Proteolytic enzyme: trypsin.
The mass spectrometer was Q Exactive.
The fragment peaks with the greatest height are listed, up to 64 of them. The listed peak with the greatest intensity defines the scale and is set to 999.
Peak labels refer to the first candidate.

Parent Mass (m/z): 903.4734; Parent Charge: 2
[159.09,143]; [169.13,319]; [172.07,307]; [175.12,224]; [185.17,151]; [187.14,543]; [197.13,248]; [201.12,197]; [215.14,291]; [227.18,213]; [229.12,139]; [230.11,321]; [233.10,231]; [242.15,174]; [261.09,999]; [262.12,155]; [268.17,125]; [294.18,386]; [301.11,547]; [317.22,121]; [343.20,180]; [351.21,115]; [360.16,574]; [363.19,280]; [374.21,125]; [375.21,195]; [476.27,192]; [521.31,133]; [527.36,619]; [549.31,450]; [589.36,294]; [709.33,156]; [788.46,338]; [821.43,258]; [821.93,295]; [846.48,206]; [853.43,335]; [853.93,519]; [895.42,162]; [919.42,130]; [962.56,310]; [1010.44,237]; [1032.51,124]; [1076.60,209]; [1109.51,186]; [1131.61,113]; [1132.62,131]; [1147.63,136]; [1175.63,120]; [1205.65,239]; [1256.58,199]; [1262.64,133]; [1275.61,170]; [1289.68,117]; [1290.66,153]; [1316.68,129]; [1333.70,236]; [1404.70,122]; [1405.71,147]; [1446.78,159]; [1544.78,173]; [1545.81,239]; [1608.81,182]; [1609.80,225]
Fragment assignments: y3 363.19, y4 476.27, y5 589.36, y8 962.56, y9 1076.60, y10 1205.65, y11 1333.70, y12 1446.78, b2 261.09, b3 360.16, y11-NH3 1316.68, a2 233.10, int. PYI 374.21
Interpretation: MEVLQENPYILITDK (99%)
Modified residues: none
Formula: C81H132N18O26S
Explained intensity: 26%
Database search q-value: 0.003
Order taken from the database: M1-E2, P8-I10, T13-K15